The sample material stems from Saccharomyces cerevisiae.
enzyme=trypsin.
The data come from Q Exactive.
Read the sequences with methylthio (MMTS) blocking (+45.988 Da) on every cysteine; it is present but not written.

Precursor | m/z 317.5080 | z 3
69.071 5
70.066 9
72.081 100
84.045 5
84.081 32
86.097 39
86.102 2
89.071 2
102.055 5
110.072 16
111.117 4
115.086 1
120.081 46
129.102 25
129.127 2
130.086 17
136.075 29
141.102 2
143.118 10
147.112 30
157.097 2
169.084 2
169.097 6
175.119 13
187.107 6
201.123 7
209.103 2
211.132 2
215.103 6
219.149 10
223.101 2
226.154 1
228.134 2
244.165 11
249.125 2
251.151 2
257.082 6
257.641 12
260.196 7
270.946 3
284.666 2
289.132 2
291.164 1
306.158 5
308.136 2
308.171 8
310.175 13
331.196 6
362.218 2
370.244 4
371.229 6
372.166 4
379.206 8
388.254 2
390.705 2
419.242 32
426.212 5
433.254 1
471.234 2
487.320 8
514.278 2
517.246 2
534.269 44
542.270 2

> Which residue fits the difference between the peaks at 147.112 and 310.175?
Gap: 163.063 | Match: tyrosine (Y) | Residue mass: 163.063

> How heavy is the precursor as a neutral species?
It is 949.502 Da, since (m/z − 1.00728) × 3 gives that value.

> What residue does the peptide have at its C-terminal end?
K, that is, lysine.

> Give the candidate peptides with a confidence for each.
{"GIHAYVYK": "99%"}

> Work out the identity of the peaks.
imm. V = 72.081 | imm. K-NH3 = 84.081 | imm. L/I = 86.097 | imm. H = 110.072 | y1-H2O = 129.102 | y1-NH3 = 130.086 | imm. Y = 136.075 | a2 = 143.118 | y1 = 147.112 | internal HA = 209.103 | internal IH = 251.151 | b3 = 308.171 | y2 = 310.175 | internal HAY = 372.166 | b4 = 379.206 | y6^2+ = 390.705 | internal HAYV = 471.234 | a5 = 514.278 | b5 = 542.270

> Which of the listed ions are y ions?
y1, y2 and y6.

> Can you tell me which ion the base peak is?
The m/z 72.081 peak is imm. V, meaning the immonium ion of valine.

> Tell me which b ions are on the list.
b3, b4 and b5.

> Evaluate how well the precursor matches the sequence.
That is an error of 0.0 ppm, since the calculated m/z is 317.5080.